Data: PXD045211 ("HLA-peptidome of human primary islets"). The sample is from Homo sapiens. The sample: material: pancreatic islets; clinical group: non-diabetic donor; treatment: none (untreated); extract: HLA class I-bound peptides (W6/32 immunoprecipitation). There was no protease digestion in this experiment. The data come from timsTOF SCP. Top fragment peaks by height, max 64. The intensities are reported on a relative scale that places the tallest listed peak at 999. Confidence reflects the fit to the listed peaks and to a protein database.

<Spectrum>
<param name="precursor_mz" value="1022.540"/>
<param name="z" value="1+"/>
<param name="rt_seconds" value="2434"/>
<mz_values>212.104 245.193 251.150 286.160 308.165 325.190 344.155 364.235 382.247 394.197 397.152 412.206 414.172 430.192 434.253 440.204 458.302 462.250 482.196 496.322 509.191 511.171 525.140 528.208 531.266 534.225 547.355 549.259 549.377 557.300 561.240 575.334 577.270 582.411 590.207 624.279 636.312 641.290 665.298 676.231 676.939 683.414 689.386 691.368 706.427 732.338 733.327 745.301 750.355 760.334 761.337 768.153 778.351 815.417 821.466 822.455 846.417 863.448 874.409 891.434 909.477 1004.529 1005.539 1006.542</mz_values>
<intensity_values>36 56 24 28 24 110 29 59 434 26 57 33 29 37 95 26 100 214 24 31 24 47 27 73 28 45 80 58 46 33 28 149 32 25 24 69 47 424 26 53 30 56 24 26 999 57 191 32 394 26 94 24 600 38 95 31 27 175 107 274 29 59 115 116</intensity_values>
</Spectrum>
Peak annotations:
mz,ion
245.19,y2
382.25,y3
706.43,y6
821.47,y7
414.17,b4
528.21,b5
641.29,b6
778.35,b7
891.43,b8
364.24,y3-18
511.17,b5-17
624.28,b6-17
760.33,b7-18
761.34,b7-17
874.41,b8-17
750.36,a7
863.45,a8
1004.53,precursor-18
212.10,int PN
251.15,int LH
325.19,int PNL
462.25,int PNLH
575.33,int PNLHL
Top hit: NSDPNLHLL, 99%
Mods: none; Calculated monoisotopic mass: 1021.5193 Da; Matched intensity: 71%; Precursor neutral mass: 1021.533 Da; Order taken from the database: N1-S2